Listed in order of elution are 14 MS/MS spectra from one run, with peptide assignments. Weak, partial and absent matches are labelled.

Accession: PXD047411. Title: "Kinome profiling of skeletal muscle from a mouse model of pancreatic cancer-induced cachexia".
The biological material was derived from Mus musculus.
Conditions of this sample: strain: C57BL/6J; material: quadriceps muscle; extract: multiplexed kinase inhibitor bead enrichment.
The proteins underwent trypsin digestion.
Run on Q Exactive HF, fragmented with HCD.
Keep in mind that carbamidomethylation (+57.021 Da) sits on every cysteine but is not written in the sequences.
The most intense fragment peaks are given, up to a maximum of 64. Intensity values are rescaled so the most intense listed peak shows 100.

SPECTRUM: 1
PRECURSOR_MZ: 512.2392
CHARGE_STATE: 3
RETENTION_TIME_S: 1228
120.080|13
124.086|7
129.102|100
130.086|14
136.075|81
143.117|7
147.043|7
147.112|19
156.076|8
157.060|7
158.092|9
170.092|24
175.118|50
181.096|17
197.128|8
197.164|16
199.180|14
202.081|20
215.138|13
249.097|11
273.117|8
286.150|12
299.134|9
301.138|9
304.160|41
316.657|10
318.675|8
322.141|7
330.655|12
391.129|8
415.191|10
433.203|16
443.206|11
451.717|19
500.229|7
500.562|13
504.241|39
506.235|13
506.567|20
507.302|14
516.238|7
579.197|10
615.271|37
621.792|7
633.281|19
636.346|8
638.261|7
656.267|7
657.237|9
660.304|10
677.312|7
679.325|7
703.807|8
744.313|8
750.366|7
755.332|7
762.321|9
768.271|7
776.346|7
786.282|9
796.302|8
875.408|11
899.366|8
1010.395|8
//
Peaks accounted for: 175.118 is y1 +R; 304.160 is y2 +E; 433.203 is y3 +E; 504.241 is y4 +A; 633.281 is y5 +E; 762.321 is y6 +E; 875.408 is y7 +L; 703.807 is y11++; 507.302 is b4; 660.304 is b5 +E[Cation:Al]; 330.655 is b5++; 451.717 is b7++ +LE; 516.238 is b8++ +E; 158.092 is y1-NH3; 286.150 is y2-H2O; 415.191 is y3-H2O; 615.271 is y5-H2O; 744.313 is y6-H2O; 1010.395 is y8-H2O; 638.261 is y10-H2O++; 322.141 is b5-NH3++; 443.206 is b7-NH3++; 506.235 is precursor-H2O+++; 506.567 is precursor-NH3+++
Interpretation: KIQHELEEAEER and an aluminium ion in place of three protons (+23.958 Da), position not fixed by the fragments (prob. 0.45); or KLQHELEEAEER with an aluminium ion in place of three protons (+23.958 Da); the site is not settled (prob. 0.45)
Observed mass: 1533.696 Da

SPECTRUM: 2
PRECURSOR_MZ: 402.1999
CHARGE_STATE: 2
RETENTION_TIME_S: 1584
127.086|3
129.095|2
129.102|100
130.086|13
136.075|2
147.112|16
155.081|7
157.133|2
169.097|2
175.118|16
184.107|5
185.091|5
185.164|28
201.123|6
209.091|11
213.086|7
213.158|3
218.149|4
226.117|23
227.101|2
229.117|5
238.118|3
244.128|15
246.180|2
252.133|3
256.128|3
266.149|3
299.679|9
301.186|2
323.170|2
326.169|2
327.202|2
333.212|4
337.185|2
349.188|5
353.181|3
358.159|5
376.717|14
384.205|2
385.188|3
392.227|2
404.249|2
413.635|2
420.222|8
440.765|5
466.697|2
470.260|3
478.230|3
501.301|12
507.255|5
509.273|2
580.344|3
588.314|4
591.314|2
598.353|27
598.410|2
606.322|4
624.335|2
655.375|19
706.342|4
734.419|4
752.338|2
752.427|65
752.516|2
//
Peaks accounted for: 147.112 is y1 +K; 218.149 is y2 +A; 349.188 is y3 +M; 478.230 is y4 +E; 591.314 is y5 +I; 706.342 is y6 +D; 213.086 is b2 +PD; 326.169 is b3 +I; 129.102 is y1-H2O; 130.086 is y1-NH3; 201.123 is y2-NH3; 185.091 is a2
Interpretation: PDIEMAK (prob. 0.90)
Chemical formula: C34H58N8O12S
Theoretical neutral mass: 802.3895 Da
Matched intensity: 31%
Bonds covered: 6 of 6
Observed mass: 802.385 Da

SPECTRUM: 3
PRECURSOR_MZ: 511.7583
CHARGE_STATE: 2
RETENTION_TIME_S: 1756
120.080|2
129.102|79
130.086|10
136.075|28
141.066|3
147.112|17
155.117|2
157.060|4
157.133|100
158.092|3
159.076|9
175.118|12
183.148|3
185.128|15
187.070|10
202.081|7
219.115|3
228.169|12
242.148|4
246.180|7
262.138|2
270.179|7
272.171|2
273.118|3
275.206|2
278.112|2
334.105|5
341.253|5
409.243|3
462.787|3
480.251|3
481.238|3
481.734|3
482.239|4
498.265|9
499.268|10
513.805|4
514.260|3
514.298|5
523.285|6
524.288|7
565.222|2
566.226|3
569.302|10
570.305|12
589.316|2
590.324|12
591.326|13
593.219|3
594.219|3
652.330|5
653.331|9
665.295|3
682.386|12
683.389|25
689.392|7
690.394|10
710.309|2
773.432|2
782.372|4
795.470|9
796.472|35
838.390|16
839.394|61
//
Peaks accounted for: 147.112 is y1 +K; 246.180 is y2 +V; 409.243 is y3 +Y; 523.285 is y5 +GG; 652.330 is y6 +E; 838.390 is y8 +GE; 185.128 is b2 +AI; 242.148 is b3 +G; 129.102 is y1-H2O; 130.086 is y1-NH3; 228.169 is y2-H2O; 157.133 is a2; 278.112 is int GGY; 136.075 is imm(Y)
Interpretation: AIGEEGGYVK (prob. 0.95)
Chemical formula: C45H71N11O16
Theoretical neutral mass: 1021.5080 Da
Matched intensity: 44%
Bonds covered: 7 of 9
Observed mass: 1021.502 Da

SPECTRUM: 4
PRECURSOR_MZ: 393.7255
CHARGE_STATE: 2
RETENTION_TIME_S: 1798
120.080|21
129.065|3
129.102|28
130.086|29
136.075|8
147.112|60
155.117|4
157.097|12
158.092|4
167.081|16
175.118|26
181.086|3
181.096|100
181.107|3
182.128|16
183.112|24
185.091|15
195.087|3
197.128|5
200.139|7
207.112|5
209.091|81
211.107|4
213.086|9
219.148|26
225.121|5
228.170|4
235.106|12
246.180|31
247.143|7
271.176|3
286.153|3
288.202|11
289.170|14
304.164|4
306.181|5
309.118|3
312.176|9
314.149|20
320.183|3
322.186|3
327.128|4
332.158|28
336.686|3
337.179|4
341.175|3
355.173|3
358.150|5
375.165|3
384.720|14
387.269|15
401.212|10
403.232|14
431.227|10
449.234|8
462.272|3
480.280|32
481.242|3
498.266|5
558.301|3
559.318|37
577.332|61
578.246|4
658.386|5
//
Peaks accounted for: 175.118 is y1 +R; 288.202 is y2 +L; 387.269 is y3 +V; 559.318 is y5 +GD; 658.386 is y6 +V; 158.092 is y1-NH3; 271.176 is y2-NH3; 211.107 is b2-NH3; 481.242 is b5-H2O; 200.139 is a2; 384.720 is precursor-H2O++
Interpretation: QVGDVLR (prob. 0.80); or something else (prob. 0.20)
Observed mass: 785.436 Da

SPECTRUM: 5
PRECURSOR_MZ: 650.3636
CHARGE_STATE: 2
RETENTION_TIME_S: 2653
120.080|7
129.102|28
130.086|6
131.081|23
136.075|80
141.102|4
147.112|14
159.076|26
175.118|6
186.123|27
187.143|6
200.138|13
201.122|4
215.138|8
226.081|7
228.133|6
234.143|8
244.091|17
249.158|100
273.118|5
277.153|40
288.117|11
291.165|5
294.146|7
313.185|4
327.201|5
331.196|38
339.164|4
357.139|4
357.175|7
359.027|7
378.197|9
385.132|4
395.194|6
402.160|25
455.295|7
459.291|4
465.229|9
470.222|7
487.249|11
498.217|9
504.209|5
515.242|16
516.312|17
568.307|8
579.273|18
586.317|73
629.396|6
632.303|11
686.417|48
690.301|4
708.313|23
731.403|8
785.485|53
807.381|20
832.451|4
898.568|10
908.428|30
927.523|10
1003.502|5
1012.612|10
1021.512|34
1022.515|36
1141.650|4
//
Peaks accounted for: 147.112 is y1 +K; 234.143 is y2 +S; 331.196 is y3 +P; 459.291 is y4 +K; 516.312 is y5 +G; 629.396 is y6 +I; 686.417 is y7 +G; 785.485 is y8 +V; 898.568 is y9 +I; 1012.612 is y10 +N; 1141.650 is y11 +E; 159.076 is b2 +SA; 288.117 is b3 +E; 402.160 is b4 +N; 515.242 is b5 +I; 129.102 is y1-H2O; 130.086 is y1-NH3; 313.185 is y3-H2O; 385.132 is b4-NH3; 498.217 is b5-NH3; 568.307 is b12-H2O++; 131.081 is a2; 487.249 is a5; 228.133 is int GIG; 327.201 is int NIV; 339.164 is int ENI-H2O; 357.175 is int ENI
Interpretation: SAENIVGIGKPSK (prob. 0.99)
Chemical formula: C56H98N16O19
Theoretical neutral mass: 1298.7194 Da
Matched intensity: 38%
Bonds covered: 11 of 12
Observed mass: 1298.713 Da

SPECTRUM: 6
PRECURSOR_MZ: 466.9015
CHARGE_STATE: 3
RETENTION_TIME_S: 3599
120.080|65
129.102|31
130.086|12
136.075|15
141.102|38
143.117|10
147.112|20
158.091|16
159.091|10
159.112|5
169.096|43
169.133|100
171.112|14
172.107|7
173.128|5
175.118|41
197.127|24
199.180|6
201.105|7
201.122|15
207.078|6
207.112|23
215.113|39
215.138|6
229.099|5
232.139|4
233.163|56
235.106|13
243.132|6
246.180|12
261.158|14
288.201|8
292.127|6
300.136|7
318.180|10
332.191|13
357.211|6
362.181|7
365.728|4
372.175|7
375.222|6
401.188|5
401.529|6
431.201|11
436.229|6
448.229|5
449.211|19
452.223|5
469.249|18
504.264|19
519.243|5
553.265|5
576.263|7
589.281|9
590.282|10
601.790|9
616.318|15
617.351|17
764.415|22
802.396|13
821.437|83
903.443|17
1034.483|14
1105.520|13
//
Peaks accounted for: 147.112 is y1 +K; 332.191 is y3 +GQ; 469.249 is y4 +H; 616.318 is y5 +F; 802.396 is y6 +W; 903.443 is y7 +T; 452.223 is y7++; 1034.483 is y8 +M; 1105.520 is y9 +A; 553.265 is y9++; 601.790 is y10++ +P; 401.529 is y10+++; 197.127 is b2 +PV; 129.102 is y1-H2O; 130.086 is y1-NH3; 169.133 is a2; 300.136 is int PAM; 120.080 is imm(F); 159.091 is imm(W)
Interpretation: PVPAMTWFHGQK (prob. 0.99)
Chemical formula: C66H95N17O15S
Theoretical neutral mass: 1397.6914 Da
Matched intensity: 37%
Bonds covered: 9 of 11
Observed mass: 1397.683 Da

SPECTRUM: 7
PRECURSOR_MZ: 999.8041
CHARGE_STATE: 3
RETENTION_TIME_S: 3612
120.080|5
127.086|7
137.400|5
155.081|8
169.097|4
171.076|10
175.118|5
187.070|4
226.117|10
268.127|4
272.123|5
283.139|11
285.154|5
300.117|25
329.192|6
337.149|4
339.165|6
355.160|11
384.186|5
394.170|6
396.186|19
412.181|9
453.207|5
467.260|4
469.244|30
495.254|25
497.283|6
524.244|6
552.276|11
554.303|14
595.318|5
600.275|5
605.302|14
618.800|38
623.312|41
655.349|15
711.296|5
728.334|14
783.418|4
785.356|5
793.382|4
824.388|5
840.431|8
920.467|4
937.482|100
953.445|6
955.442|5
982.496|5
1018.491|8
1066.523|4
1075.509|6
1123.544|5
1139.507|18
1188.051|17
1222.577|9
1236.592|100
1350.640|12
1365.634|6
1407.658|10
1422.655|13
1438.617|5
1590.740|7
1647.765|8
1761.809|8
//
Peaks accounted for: 175.118 is y1 +R; 329.192 is y3 +GP; 497.283 is y5 +PA; 554.303 is y6 +G; 655.349 is y7 +T; 840.431 is y9 +GQ; 937.482 is y10 +P; 469.244 is y10++; 1066.523 is y11 +E; 1123.544 is y12 +G; 1236.592 is y13 +P[Oxidation]; 618.800 is y13++; 1365.634 is y14 +E; 1422.655 is y15 +G; 1590.740 is y17 +PA; 1647.765 is y18 +G; 824.388 is y18++; 1188.051 is y25++; 155.081 is b2 +GP; 268.127 is b3 +P[Oxidation]; 396.186 is b5 +GA; 495.254 is b6 +V; 552.276 is b7 +G; 623.312 is b8 +A; 793.382 is b10 +P[Oxidation]G; 1018.491 is b12 +PQ; 1075.509 is b13 +G; 1222.577 is b14 +F; 1350.640 is b15 +Q; 1407.658 is b16 +G; 1761.809 is b20; 953.445 is y20-NH3++; 605.302 is b8-H2O; 127.086 is a2; 467.260 is a6; 595.318 is a8; 169.097 is int PA; 171.076 is int P[Oxidation]G; 187.070 is int GE; 226.117 is int PQ; 283.139 is int GPQ; 285.154 is int GAVG; 300.117 is int GEP[Oxidation]; 339.165 is int PP[Oxidation]GA; 355.160 is int PAGE; 384.186 is int PGQT; 412.181 is int EPGQ; 453.207 is int P[Oxidation]GPQG; 600.275 is int P[Oxidation]GPQGF; 120.080 is imm(F)
Interpretation: GPP[Oxidation]GAVGAP[Oxidation]GPQGFQGPAGEP[Oxidation]GEPGQTGPAGPR (prob. 0.70); or something else (prob. 0.30)
Observed mass: 2996.390 Da

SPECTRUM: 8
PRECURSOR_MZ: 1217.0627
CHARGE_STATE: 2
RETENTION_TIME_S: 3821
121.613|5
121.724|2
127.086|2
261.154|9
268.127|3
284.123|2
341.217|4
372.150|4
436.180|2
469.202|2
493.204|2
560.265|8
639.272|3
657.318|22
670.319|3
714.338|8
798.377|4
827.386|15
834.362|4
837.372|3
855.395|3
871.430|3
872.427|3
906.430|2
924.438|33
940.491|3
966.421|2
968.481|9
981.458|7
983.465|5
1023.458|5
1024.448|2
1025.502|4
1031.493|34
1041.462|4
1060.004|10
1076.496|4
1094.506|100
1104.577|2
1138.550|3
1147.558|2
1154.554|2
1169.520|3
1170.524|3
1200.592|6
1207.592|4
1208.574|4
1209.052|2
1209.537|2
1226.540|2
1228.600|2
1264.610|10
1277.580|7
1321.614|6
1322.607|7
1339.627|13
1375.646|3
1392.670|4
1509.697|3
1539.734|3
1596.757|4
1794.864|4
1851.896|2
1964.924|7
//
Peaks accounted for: 261.154 is y3 +GGK; 560.265 is y6 +P[Oxidation]GE; 657.318 is y7 +P; 714.338 is y8 +G; 827.386 is y9 +P[Oxidation]; 924.438 is y10 +P; 981.458 is y11 +G; 1094.506 is y12 +P[Oxidation]; 1207.592 is y13 +L; 1264.610 is y14 +G; 1392.670 is y15 +Q; 1539.734 is y16 +F; 1596.757 is y17 +G; 1794.864 is y19 +PT; 1851.896 is y20 +G; 1964.924 is y21 +P[Oxidation]; 1031.493 is y22++ +P; 1060.004 is y23++ +G; 372.150 is b4; 469.202 is b5 +P; 639.272 is b7 +P[Oxidation]G; 837.372 is b9 +PT; 1041.462 is b11 +GF; 1169.520 is b12 +Q; 1226.540 is b13 +G; 1339.627 is b14 +L; 1509.697 is b16 +P[Oxidation]G; 906.430 is y10-H2O; 1076.496 is y12-H2O; 1375.646 is y15-NH3; 1023.458 is b11-H2O; 1321.614 is b14-H2O; 1322.607 is b14-NH3; 268.127 is int GPP[Oxidation]; 1170.524 is b12 iso1
Interpretation: GEQGPP[Oxidation]GPTGFQGLP[Oxidation]GPP[Oxidation]GPP[Oxidation]GEGGK (prob. 0.75); or something else (prob. 0.25)
Observed mass: 2432.111 Da

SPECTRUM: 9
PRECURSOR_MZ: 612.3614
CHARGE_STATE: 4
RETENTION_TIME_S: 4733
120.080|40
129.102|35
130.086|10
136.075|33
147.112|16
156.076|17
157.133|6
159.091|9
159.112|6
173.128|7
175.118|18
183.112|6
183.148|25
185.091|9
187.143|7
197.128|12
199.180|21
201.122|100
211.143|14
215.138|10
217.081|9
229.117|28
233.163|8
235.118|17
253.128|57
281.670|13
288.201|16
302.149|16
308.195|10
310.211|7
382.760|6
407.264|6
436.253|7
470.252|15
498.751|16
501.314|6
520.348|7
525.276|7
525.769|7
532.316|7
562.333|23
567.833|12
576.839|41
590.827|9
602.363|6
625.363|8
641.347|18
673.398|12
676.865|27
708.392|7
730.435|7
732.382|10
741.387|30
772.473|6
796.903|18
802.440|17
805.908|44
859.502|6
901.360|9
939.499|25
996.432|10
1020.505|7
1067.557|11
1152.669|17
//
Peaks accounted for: 156.076 is y1 +H; 253.128 is y2 +P; 562.333 is y5 +PVI; 281.670 is y5++; 772.473 is y7 +PL; 859.502 is y8 +S; 1152.669 is b11; 576.839 is b11++; 625.363 is b12++ +P; 730.435 is b14++ +PI; 235.118 is y2-H2O; 532.316 is b10-H2O++; 567.833 is b11-H2O++; 308.195 is int PIP; 310.211 is int LPV; 407.264 is int PLPV; 436.253 is int PPIQ; 520.348 is int PLPVI
Interpretation: SKRPIPISTTAPPIQSPLPVIPH (prob. 0.90)
Chemical formula: C113H188N30O30
Theoretical neutral mass: 2445.4108 Da
Matched intensity: 26%
Bonds covered: 8 of 22
Observed mass: 2445.416 Da

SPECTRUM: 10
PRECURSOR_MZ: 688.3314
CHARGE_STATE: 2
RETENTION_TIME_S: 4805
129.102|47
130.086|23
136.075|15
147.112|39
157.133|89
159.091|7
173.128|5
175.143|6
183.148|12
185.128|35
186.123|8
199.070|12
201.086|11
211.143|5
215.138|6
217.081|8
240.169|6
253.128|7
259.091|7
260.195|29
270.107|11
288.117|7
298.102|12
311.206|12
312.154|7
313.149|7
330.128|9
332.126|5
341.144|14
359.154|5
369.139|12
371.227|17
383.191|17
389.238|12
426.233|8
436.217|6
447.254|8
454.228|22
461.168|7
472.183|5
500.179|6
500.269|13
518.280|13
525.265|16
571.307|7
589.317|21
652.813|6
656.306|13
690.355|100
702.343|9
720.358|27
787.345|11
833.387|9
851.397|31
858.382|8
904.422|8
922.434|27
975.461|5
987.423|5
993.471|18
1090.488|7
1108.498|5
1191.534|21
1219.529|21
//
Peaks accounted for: 147.112 is y1 +K; 260.195 is y2 +L; 389.238 is y3 +E; 518.280 is y4 +E; 589.317 is y5 +A; 720.358 is y6 +M; 851.397 is y7 +M; 922.434 is y8 +A; 993.471 is y9 +A; 1108.498 is y10 +D; 1191.534 is y11 +T[Dehydrated]; 652.813 is y12++ +I; 185.128 is b2 +AI; 383.191 is b4 +T[Dehydrated]D; 454.228 is b5 +A; 525.265 is b6 +A; 656.306 is b7 +M; 787.345 is b8 +M; 858.382 is b9 +A; 987.423 is b10 +E; 129.102 is y1-H2O; 130.086 is y1-NH3; 371.227 is y3-H2O; 500.269 is y4-H2O; 571.307 is y5-H2O; 702.343 is y6-H2O; 833.387 is y7-H2O; 904.422 is y8-H2O; 975.461 is y9-H2O; 1090.488 is y10-H2O; 436.217 is b5-H2O; 157.133 is a2; 240.169 is a3; 426.233 is a5; 199.070 is int T[Dehydrated]D; 201.086 is int AE; 259.091 is int EE; 270.107 is int T[Dehydrated]DA; 312.154 is int IT[Dehydrated]D; 330.128 is int AEE; 332.126 is int MAE; 341.144 is int T[Dehydrated]DAA; 461.168 is int MAEE
Interpretation: AIT[Dehydrated]DAAMMAEELK (prob. 0.55); or AITD[Dehydrated]AAMMAEELK (prob. 0.30)
Observed mass: 1374.648 Da

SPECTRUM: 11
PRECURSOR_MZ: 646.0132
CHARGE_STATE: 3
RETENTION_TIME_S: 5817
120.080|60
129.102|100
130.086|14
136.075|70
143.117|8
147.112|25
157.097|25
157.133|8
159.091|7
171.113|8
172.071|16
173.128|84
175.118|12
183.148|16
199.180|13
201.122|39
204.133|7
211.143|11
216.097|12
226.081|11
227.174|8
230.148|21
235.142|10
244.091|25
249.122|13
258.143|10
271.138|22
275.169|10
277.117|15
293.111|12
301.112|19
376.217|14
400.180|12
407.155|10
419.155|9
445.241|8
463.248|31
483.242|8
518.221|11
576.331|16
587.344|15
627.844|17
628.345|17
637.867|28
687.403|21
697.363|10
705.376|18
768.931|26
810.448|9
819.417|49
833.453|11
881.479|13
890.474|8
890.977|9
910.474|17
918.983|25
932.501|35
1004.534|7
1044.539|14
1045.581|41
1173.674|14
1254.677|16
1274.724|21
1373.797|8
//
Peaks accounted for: 147.112 is y1 +K; 204.133 is y2 +G; 697.363 is y6; 810.448 is y7 +I; 881.479 is y8 +A; 1044.539 is y9 +Y; 1254.677 is y11 +PL; 627.844 is y11++; 201.122 is b2 +SL; 129.102 is y1-H2O; 130.086 is y1-NH3; 173.128 is a2; 445.241 is int PLYA; 120.080 is imm(F); 136.075 is imm(Y); 628.345 is y11++ iso1
Interpretation: SLFETTPLYAIQDHLGK via the M+3 peak (prob. 0.90)
Chemical formula: C89H137N21O27
Theoretical neutral mass: 1931.9993 Da
Matched intensity: 39%
Bonds covered: 8 of 16
Observed mass: 1935.018 Da (M+3 peak)

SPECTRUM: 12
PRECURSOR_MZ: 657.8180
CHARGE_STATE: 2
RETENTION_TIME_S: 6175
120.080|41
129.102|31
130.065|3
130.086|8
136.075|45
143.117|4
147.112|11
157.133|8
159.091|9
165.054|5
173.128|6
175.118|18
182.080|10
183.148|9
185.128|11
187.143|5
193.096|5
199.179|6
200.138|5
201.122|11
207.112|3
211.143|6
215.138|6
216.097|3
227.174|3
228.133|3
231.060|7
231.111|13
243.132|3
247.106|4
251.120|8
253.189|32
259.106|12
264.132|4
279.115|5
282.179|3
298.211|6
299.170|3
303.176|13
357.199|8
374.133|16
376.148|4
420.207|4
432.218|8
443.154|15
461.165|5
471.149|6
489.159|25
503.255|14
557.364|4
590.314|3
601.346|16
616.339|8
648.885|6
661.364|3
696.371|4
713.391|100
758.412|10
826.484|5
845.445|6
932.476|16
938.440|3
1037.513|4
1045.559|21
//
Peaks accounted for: 175.118 is y1 +R; 303.176 is y2 +Q; 432.218 is y3 +E; 503.255 is y4 +A; 616.339 is y5 +L; 713.391 is y6 +P; 357.199 is y6++; 489.159 is b4; 696.371 is y6-NH3; 259.106 is b2-H2O; 374.133 is b3-H2O; 471.149 is b4-H2O; 461.165 is a4; 282.179 is int PLA; 120.080 is imm(F)
Interpretation: EFDD[Dehydrated]LPLAEQR (prob. 0.45); or EFD[Dehydrated]DLPLAEQR (prob. 0.35); or E[Dehydrated]FDDLPLAEQR (prob. 0.05)
Observed mass: 1313.621 Da

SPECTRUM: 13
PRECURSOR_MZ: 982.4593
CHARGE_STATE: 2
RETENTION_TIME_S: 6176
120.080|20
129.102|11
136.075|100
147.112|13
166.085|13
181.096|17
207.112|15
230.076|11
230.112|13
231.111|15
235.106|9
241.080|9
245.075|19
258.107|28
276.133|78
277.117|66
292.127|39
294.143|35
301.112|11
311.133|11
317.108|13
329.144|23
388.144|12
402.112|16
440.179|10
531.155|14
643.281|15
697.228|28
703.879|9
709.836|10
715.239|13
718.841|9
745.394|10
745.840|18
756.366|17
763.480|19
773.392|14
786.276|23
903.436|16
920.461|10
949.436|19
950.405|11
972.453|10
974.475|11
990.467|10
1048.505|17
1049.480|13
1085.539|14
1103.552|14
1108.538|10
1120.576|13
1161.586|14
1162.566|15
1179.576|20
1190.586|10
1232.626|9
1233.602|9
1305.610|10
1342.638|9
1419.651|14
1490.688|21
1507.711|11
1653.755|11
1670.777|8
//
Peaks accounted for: 166.085 is y1 +F; 294.143 is y2 +Q; 258.107 is b2 +QE; 329.144 is b3 +A; 773.392 is b7; 920.461 is b8 +F; 1120.576 is b10 +SI; 718.841 is b13++ +SDN; 1507.711 is b14 +A; 1670.777 is b15 +Y; 276.133 is y2-H2O; 277.117 is y2-NH3; 440.179 is y3-NH3; 241.080 is b2-NH3; 311.133 is b3-H2O; 643.281 is b6-NH3; 756.366 is b7-NH3; 903.436 is b8-NH3; 990.467 is b9-NH3; 1103.552 is b10-NH3; 1190.586 is b11-NH3; 1305.610 is b12-NH3; 1419.651 is b13-NH3; 709.836 is b13-H2O++; 1490.688 is b14-NH3; 745.840 is b14-NH3++; 1653.755 is b15-NH3; 230.112 is a2; 745.394 is a7; 207.112 is int FS-CO; 230.076 is int DN; 235.106 is int FS; 292.127 is int YQ; 301.112 is int DNA; 317.108 is int SDN; 388.144 is int SDNA; 120.080 is imm(F); 136.075 is imm(Y)
Interpretation: QEAPPHIFSISDNAYQF (prob. 0.99)
Chemical formula: C90H126N22O28
Theoretical neutral mass: 1962.9112 Da
Matched intensity: 67%
Bonds covered: 9 of 16
Observed mass: 1962.904 Da

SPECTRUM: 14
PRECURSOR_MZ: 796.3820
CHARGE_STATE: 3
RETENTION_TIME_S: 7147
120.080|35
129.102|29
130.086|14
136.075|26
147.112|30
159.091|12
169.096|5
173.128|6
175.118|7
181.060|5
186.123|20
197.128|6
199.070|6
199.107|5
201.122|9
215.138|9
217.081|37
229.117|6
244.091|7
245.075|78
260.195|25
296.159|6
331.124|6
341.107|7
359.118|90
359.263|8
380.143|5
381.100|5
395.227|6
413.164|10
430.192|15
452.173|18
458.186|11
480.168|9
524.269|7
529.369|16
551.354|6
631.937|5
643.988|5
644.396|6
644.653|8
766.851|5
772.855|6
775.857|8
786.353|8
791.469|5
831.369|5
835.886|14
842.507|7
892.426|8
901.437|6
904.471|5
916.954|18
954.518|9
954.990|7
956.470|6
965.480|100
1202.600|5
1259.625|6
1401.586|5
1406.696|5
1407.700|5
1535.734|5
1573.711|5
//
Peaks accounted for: 147.112 is y1 +K; 260.195 is y2 +I; 359.263 is y3 +V; 529.369 is y5 +GL; 644.396 is y6 +D; 791.469 is y7 +F; 954.518 is y8 +Y; 1202.600 is y10 +PE[Cation:Na]; 1259.625 is y11 +G; 1406.696 is y12 +F; 1535.734 is y13 +E; 916.954 is y16++ +PTV; 965.480 is y17++ +P; 245.075 is b2 +DE; 359.118 is b3 +N; 458.186 is b4 +V; 129.102 is y1-H2O; 130.086 is y1-NH3; 956.470 is y17-H2O++; 341.107 is b3-H2O; 217.081 is a2; 331.124 is a3; 430.192 is a4; 173.128 is int TV-CO; 197.128 is int VP; 199.107 is int PT; 201.122 is int TV; 229.117 is int VE; 244.091 is int EN; 296.159 is int PPT; 395.227 is int VPPT; 524.269 is int PPTVE; 120.080 is imm(F); 136.075 is imm(Y); 1407.700 is y12 iso1
Interpretation: DENVPPTVEFGPEYFDGLVIK, carrying a sodium ion in place of a proton (+21.982 Da) at an undetermined site (prob. 0.90)
Observed mass: 2386.124 Da